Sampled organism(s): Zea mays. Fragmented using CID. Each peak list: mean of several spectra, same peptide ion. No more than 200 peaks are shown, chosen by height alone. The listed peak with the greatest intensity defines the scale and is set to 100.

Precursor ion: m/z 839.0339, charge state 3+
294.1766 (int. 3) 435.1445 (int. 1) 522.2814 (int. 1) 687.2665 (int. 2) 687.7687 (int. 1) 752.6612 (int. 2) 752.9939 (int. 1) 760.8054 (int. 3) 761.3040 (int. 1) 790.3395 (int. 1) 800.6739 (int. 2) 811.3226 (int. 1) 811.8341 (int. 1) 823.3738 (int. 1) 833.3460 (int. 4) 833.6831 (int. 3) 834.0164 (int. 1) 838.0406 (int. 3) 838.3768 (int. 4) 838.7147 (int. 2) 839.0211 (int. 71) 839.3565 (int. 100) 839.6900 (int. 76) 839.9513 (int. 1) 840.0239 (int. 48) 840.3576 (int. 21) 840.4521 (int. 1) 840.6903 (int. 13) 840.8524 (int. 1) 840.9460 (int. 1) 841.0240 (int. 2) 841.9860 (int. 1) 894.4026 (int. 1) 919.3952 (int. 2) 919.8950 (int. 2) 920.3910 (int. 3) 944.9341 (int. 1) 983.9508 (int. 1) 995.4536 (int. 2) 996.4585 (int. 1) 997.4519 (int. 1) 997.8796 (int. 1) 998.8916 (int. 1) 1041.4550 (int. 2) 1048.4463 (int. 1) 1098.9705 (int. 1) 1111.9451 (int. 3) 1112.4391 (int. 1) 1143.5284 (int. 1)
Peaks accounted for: 294.1766 = y2 | 435.1445 = b4 | 522.2814 = y4 | 687.2665 = b12²⁺ | 687.7687 = b12²⁺+i | 760.8054 = b13²⁺ | 761.3040 = b13²⁺+i | 800.6739 = y21³⁺ | 811.3226 = b14²⁺ | 823.3738 = y7 | 833.3460 = prec-NH3³⁺ | 833.6831 = prec-NH3³⁺+i | 834.0164 = prec-NH3³⁺+2i | 839.0211 = prec³⁺ | 839.3565 = prec³⁺+i | 839.6900 = prec³⁺+2i | 840.0239 = prec³⁺+3i | 894.4026 = y8 | 919.3952 = y16²⁺ | 919.8950 = y16²⁺+i | 920.3910 = y16²⁺+2i | 995.4536 = y9 | 996.4585 = y9+i
Top candidate: DFGDDKPMGWSHFTAEGDVEFK [90%]
Mods: none | Formula: C113H155N27O37S | Bond coverage: 9 of 21 | Residues the ladder does not order: F2-D4, D5-K6, P7-H12, E16-D18, V19-E20, F21-K22